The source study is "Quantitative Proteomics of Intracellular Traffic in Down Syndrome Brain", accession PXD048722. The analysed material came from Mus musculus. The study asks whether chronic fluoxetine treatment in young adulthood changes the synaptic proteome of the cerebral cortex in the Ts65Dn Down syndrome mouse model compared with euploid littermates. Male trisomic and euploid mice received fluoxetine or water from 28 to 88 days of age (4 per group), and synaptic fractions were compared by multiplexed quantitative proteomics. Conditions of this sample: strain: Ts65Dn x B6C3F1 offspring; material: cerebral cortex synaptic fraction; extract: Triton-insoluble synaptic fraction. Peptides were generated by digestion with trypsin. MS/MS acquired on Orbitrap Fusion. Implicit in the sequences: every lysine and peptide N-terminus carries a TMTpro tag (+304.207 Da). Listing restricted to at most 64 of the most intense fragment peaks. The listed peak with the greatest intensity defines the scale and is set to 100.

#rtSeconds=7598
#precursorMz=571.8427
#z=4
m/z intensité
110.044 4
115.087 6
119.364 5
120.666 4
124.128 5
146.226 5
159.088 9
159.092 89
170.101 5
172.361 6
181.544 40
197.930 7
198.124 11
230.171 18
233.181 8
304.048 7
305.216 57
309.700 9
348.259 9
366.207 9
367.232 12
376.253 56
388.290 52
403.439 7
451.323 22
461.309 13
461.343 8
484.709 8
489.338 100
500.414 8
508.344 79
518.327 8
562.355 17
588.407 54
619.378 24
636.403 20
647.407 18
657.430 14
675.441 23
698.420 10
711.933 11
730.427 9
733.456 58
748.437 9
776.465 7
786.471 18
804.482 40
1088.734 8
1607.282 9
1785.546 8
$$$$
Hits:
  ALVSEWKEPQGK - confident, 99%
Chemical formula: C86[13C]21H173N19[15N]6O28
Explained intensity: 71%
Bonds covered: 10 of 11
Species: Mus musculus
Neutral mass: 2283.342 Da
Interpreted peaks:
imm W	159.092
tag ion	305.216
a1	348.259
y4 2+	367.232
b1	376.253
y1	451.323
a2	461.343
b2	489.338
y2	508.344
int. KE	562.355
b3	588.407
y3-NH3	619.378
y3	636.403
b4-H2O	657.430
b4	675.441
b7 2+	711.933
int. EWK-H2O	730.427
y4	733.456
int. EWK	748.437
b8 2+	776.465
b5-H2O	786.471
b5	804.482